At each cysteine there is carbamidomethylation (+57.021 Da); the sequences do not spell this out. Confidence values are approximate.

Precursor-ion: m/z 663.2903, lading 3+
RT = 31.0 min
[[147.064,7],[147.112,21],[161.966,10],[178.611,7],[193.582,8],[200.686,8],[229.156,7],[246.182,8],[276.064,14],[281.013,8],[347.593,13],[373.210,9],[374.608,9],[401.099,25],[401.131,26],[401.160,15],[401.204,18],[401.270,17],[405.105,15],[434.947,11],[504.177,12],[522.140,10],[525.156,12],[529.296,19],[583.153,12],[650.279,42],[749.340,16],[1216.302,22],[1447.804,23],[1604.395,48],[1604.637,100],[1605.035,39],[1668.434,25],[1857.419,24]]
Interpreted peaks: y_1 +K 147.112, y_2 +V 246.182, y_5 +CDE 650.279, y_6 +V 749.340, y_13 1604.637, y_2-NH3 229.156, internal CDE 405.105, internal VCDE 504.177
Peptide candidates:
1. VGLNQHCDSNNVCDEVK	probable, 90%
PTMs: only the fixed ones
Formula: C78H126N26O31S2
Calculated mass: 1986.8524 Da
Precursor mass error: -1.7 ppm
Share of listed intensity explained: 33%
Cleavages seen: 5 of 16

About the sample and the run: Taxon: Schistosoma mansoni. The protease here was trypsin. Data acquired on Q Exactive HF.